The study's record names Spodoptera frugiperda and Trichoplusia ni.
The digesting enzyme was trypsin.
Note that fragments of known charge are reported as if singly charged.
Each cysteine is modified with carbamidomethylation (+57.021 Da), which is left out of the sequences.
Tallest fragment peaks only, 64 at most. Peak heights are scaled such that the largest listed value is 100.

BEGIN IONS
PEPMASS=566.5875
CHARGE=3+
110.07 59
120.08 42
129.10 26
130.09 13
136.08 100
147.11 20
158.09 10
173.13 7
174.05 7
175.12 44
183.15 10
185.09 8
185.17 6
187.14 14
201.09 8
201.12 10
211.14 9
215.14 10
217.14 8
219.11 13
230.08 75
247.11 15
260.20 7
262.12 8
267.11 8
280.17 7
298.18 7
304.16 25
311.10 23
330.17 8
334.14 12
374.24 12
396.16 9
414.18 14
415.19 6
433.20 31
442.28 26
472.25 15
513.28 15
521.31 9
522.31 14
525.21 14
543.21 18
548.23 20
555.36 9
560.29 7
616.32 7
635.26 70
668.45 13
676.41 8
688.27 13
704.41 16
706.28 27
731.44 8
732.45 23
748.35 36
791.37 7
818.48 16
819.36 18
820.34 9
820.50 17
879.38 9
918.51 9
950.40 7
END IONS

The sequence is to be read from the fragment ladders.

Taking the precursor at m/z 566.5875 with its charge of 3+, we get a neutral mass of 1696.741 Da.

y fragments, read from the C-terminus, starting with one water and one proton (19.018):
y1 175.12: +156.10 = R
y2 304.16: +129.04 = E
y3 433.20: +129.04 = E
y4 548.23: +115.03 = D
y5 635.26: +87.03 = S
y6 748.35: +113.09 = L/I
y7 879.38: +131.03 = M
Spacing between the final y ion and MH+: 818.37 = a gap (residues unknown)

b ladder from the N-terminus, baseline proton = 1.007:
b ion 414.18: +413.17 = a gap (residues unknown)
b ion 543.21: +129.03 = E
b ion 706.28: +163.07 = Y
b ion 819.36: +113.08 = L/I
b ion 950.40: +131.04 = M

Combined: [413.17 Da]EYLMLSDEER. These steps give only the mass of each gap. L = Leu or Ile.

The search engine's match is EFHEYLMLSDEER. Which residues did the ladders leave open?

EFH accounts for the 413.17 gap (calc. 413.170).
The peptide's calculated mass is 1696.740 Da.

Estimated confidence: confident, 99%
Peaks accounted for:
  175.12 y1 +R
  304.16 y2 +E
  433.20 y3 +E
  548.23 y4 +D
  635.26 y5 +S
  748.35 y6 +L
  879.38 y7 +M
  414.18 b3 +EFH
  543.21 b4 +E
  706.28 b5 +Y
  819.36 b6 +L
  950.40 b7 +M
  158.09 y1-NH3
  415.19 y3-H2O
  396.16 b3-H2O
  525.21 b4-H2O
  688.27 b5-H2O
  791.37 a6
  173.13 int. LS-CO
  201.12 int. LS
  267.11 int. HE
  110.07 H immonium
  120.08 F immonium
  136.08 Y immonium